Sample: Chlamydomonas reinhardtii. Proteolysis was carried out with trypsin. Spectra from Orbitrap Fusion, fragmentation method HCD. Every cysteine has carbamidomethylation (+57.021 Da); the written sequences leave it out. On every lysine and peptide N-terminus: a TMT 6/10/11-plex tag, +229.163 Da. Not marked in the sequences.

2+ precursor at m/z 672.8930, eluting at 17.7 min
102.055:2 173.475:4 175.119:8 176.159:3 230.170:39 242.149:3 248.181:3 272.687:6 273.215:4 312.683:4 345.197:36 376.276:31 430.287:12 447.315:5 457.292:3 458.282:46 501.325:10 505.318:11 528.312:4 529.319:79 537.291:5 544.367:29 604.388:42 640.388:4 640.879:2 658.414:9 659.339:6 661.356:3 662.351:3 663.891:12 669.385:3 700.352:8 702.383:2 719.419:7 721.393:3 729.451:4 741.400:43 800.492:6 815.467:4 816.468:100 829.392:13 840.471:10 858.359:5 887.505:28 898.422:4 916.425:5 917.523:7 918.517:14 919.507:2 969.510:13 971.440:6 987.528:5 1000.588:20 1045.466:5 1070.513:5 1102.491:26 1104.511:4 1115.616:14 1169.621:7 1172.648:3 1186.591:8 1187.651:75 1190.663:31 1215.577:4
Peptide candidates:
1. DLAPDVEK	99%
Mass error: +0.9 ppm
Intensity explained: 59%
Backbone bonds with an ion: 7 of 7
Source protein: AP-1 complex subunit gamma (CHLRE_16g676650v5, A0A2K3CVC5)
Protein's organism: Chlamydomonas reinhardtii
Precursor neutral mass: 1343.771 Da
Fragment assignments:
376.276 y1
505.318 y2
604.388 y3
719.419 y4
816.468 y5
887.505 y6
1000.588 y7
345.197 b1
458.282 b2
529.319 b3
741.400 b5
840.471 b6
969.510 b7
702.383 y4-17
430.287 a2
501.325 a3
663.891 precursor-18^2
102.055 Imm-E
230.170 cleaved tag